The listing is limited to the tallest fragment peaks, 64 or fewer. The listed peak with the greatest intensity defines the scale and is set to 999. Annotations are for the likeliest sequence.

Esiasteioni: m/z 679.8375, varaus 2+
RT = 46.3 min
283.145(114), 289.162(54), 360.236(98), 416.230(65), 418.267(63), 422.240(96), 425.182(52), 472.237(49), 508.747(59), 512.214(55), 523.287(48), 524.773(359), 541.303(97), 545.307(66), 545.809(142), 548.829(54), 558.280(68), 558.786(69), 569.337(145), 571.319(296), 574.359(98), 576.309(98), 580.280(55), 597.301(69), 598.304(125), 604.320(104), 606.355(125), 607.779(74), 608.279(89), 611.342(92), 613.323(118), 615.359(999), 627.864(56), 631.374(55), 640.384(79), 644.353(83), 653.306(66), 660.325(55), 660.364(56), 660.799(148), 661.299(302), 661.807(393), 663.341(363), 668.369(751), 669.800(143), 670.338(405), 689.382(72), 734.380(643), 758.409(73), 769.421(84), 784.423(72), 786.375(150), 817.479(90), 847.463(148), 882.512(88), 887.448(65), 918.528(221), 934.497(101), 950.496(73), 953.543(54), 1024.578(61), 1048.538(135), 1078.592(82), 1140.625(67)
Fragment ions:
y3 +KGR 360.236
y5 +SE 576.309
y6 +S 663.341
y7 +A 734.380
y8 +L 847.463
y9 +S 934.497
y10 +N 1048.538
y10(2+) 524.773
y11(2+) +F 598.304
b3 +YFN 425.182
b4 +S 512.214
a2 283.145
Candidates:
  YFNSLASSEKGR [99%]
Mods: none; Elemental formula: C59H91N17O20; Explained intensity: 25%; Bonds covered: 8 of 11; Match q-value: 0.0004; Residues the ladder does not order: S8-E9, K10-R12

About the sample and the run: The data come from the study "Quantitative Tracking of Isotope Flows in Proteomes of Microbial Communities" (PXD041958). Conditions of this sample: organism: acid mine drainage microbial community; material: biofilm; time: time point 0; setting: laboratory bioreactor, 40 °C, aerobic. Digestion of the proteins employed trypsin. Acquisition details: instrument LTQ Orbitrap Velos, fragmentation CID.